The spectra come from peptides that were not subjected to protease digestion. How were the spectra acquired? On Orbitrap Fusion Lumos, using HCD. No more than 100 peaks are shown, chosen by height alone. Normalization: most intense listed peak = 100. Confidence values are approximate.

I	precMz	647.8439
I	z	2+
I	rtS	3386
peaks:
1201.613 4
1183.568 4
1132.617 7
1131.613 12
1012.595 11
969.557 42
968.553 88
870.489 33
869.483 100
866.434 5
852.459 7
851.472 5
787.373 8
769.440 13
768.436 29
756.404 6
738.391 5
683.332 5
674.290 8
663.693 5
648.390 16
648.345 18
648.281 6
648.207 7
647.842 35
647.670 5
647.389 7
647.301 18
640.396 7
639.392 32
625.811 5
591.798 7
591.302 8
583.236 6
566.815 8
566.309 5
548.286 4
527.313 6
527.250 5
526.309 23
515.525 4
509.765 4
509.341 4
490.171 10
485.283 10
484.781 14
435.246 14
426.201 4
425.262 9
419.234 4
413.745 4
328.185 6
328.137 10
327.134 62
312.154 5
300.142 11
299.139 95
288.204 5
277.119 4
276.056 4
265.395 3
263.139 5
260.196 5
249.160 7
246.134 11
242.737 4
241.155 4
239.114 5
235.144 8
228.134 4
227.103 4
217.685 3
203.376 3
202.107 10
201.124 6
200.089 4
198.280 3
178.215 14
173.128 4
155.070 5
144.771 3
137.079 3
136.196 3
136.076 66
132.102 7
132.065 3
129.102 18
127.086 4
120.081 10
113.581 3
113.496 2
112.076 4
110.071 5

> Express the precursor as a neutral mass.
A neutral mass of 1293.673 Da follows from (m/z − 1.00728) × 2.

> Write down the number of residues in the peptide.
Residue count: 10.

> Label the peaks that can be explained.
132.102 y1 +I | 288.204 y2 +R | 425.262 y3 +H | 526.309 y4 +T | 639.392 y5 +L | 768.436 y6 +E | 869.483 y7 +T | 435.246 y7 2+ | 968.553 y8 +V | 484.781 y8 2+ | 1131.613 y9 +Y | 566.309 y9 2+ | 327.134 b2 +YY | 426.201 b3 +V | 527.250 b4 +T | 851.472 y7-H2O | 852.459 y7-NH3 | 299.139 a2 | 647.842 precursor 2+ | 173.128 VT-CO internal | 201.124 VT internal | 235.144 YV-CO internal | 239.114 TH internal | 263.139 YV internal | 110.071 H immonium | 136.076 Y immonium | 137.079 Y immonium isotope | 300.142 a2 isotope | 328.137 b2 isotope | 485.283 y8 2+ isotope | 527.313 y4 isotope | 640.396 y5 isotope | 648.345 precursor 2+ isotope | 769.440 y6 isotope | 870.489 y7 isotope | 969.557 y8 isotope | 1132.617 y9 isotope

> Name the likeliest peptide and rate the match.
YYVTELTHRI
Confidence in the match: 99%

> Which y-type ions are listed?
y1, y2, y3, y4, y5, y6, y7, y8 and y9.